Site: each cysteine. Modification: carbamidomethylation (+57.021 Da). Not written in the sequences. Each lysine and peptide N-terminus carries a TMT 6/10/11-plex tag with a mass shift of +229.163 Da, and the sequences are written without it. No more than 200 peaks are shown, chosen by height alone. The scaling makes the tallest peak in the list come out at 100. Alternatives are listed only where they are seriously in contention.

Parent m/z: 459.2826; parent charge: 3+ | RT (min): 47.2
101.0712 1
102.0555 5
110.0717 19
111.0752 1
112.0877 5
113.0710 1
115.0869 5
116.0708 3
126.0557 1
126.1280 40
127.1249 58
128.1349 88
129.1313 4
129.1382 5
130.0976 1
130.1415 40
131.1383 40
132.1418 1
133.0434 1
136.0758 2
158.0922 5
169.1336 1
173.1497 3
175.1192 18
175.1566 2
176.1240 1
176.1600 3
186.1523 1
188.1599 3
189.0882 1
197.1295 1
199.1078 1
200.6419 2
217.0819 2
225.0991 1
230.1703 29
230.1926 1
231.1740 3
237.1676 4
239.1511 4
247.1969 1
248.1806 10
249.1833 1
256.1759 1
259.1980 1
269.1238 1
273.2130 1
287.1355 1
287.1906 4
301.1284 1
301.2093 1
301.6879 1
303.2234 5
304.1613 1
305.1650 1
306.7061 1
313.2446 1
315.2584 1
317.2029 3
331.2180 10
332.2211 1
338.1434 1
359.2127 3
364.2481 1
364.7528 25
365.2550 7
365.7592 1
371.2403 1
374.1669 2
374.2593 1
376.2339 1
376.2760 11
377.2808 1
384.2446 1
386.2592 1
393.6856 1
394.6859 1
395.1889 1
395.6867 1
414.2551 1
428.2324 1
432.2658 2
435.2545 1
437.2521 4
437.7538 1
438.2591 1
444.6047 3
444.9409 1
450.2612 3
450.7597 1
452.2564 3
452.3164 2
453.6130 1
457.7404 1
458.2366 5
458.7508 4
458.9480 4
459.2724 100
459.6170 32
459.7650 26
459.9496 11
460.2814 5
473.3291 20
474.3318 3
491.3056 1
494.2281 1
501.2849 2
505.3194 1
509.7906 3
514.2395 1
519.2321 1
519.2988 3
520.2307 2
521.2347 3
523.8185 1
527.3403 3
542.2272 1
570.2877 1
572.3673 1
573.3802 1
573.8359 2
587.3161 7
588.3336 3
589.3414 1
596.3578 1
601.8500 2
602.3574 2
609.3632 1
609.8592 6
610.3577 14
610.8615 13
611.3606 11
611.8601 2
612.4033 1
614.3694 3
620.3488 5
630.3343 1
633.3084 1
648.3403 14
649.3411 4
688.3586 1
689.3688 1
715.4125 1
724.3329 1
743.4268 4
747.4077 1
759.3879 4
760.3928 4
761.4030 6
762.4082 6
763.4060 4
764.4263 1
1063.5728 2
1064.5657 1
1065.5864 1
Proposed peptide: TTSEVRPK (very strong)
Elemental formula: C54[13C]8H108N14[15N]2O18; Backbone bonds with an ion: 7 of 7; Residues whose order the peaks leave open: none
Fragment assignments:
m/z 128.1349: tag reporter
m/z 127.1249: tag reporter
m/z 131.1383: tag reporter
m/z 126.1280: tag reporter
m/z 130.1415: tag reporter
m/z 230.1703: tag ion
m/z 364.7528: y(4)^2
m/z 473.3291: y(2)
m/z 648.3403: b(4)
m/z 376.2760: y(1)
m/z 331.2180: b(1)
m/z 365.2550: y(4)^2 iso1
m/z 102.0555: E immonium
m/z 129.1382: tag reporter
m/z 112.0877: R-NH3 immonium
m/z 303.2234: a(1)
m/z 620.3488: a(4)
m/z 129.1313: tag reporter
m/z 649.3411: b(4) iso1
m/z 237.1676: y(2)^2
m/z 474.3318: y(2) iso1
m/z 452.2564: b(6)^2
m/z 519.2988: b(3)
m/z 231.1740: tag ion iso1
m/z 501.2849: b(3)-H2O
m/z 432.2658: b(2)
m/z 612.4033: y(3)-NH3
m/z 132.1418: tag reporter iso1
m/z 747.4077: b(5)
m/z 306.7061: y(3)-NH3^2
m/z 630.3343: b(4)-H2O
m/z 332.2211: b(1) iso1
m/z 365.7592: y(4)^2 iso2
m/z 414.2551: b(2)-H2O
m/z 491.3056: a(3)
m/z 377.2808: y(1) iso1

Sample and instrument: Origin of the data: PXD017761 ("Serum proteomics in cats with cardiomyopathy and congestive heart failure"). The sample was prepared from Felis catus. Conditions of this sample: material: serum. Protease: trypsin. Run on Q Exactive.